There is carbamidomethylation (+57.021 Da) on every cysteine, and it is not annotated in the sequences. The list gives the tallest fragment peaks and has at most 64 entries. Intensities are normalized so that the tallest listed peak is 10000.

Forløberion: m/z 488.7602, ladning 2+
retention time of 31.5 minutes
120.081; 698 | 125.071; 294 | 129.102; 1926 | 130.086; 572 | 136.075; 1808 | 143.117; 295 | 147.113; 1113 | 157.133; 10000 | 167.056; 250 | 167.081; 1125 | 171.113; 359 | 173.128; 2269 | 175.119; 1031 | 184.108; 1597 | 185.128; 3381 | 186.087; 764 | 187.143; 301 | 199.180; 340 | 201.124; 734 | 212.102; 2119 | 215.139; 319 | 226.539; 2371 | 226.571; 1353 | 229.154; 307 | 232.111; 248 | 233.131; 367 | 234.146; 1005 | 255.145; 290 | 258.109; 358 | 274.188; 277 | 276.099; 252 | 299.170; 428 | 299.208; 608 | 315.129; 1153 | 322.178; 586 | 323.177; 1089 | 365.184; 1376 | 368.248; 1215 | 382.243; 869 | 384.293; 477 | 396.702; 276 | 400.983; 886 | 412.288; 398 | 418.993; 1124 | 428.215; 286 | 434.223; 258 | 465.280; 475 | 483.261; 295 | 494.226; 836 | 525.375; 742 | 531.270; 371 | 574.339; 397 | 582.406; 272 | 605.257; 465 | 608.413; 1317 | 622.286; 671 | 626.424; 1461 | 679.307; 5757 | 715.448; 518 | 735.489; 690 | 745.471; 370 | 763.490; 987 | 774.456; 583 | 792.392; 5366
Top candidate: AIIGQEMSK (very strong, 99%)
Chemical formula: C41H73N11O14S
Theoretical neutral mass: 975.5059 Da
Mass error: -0.1 ppm
Share of listed intensity explained: 52%
Cleavages seen: 7 of 8
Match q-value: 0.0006
Source protein: ABC transporter substrate-binding protein (CBS1_09900, A0ABX5QUR6)
Location: 41-49
Taxon: Fervidobacterium changbaicum
Measured neutral mass: 975.506 Da
Cleavage: one end was not made by the enzyme
Residues the ladder does not order: A1-I2
Assigned peaks: {"y1-H2O": 129.10, "y1-NH3": 130.09, "IG-CO internal": 143.12, "y1": 147.11, "a2": 157.13, "IG internal": 171.11, "b2": 185.13, "GQ internal": 186.09, "y2": 234.15, "QE internal": 258.11, "IGQ internal": 299.17, "GQE internal": 315.13, "y3": 365.18, "y7 2+": 396.70, "IGQE internal": 428.22, "b5-H2O": 465.28, "y4": 494.23, "y5-NH3": 605.26, "y5": 622.29, "y6": 679.31, "y7": 792.39}

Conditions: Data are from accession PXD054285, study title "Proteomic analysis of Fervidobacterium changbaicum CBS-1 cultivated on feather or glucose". Sample species: Fervidobacterium changbaicum. Conditions of this sample: strain: CBS-1; genome: CP026721. Protein digestion was performed with trypsin. What were the spectra measured on? Orbitrap Exploris 480.